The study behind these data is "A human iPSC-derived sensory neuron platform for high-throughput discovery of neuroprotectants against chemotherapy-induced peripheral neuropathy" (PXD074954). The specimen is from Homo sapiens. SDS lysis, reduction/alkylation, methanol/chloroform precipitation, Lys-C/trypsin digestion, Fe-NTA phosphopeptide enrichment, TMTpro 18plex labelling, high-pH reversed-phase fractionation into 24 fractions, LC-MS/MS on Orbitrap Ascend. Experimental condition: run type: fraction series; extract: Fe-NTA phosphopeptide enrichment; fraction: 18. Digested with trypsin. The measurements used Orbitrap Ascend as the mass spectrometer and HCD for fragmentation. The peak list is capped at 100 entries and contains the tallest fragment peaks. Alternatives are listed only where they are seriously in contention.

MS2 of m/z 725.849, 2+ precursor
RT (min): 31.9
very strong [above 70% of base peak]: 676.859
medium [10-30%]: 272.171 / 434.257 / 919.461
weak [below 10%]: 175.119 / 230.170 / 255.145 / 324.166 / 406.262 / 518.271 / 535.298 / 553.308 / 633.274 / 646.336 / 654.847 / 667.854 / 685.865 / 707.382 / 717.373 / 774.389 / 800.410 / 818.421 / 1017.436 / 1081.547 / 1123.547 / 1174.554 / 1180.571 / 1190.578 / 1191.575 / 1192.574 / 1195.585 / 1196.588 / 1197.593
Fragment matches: 175.119: y1 +R | 272.171: y2 +P | 633.274: y5 +PPS[Phospho] | 1017.436: y9 | 434.257: b1 +[TMTpro]-E | 646.336: b3 +PD | 717.373: b4 +A | 818.421: b5 +T | 255.145: y2-NH3 | 535.298: y5-H3PO4 | 707.382: y7-H3PO4 | 919.461: y9-H3PO4 | 800.410: b5-H2O | 1081.547: b8-H3PO4 | 406.262: a1 | 676.859: precursor-H3PO4++
Best hit: [TMTpro]-EPDATPPS[Phospho]PR
Conf.: secure, 98%
Modifications: a TMTpro tag on the N-terminus and phosphorylation on S8; Formula: C53[13C]7H97N14[15N]2O23P; Matched intensity: 78%; Cleavages seen: 6 of 9; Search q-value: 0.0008; Protein match: DNA excision repair protein ERCC-5 (ERCC5, P28715); Species: Homo sapiens; Observed mass: 1449.683 Da; Residues whose order the peaks leave open: P2-D3, P6-S8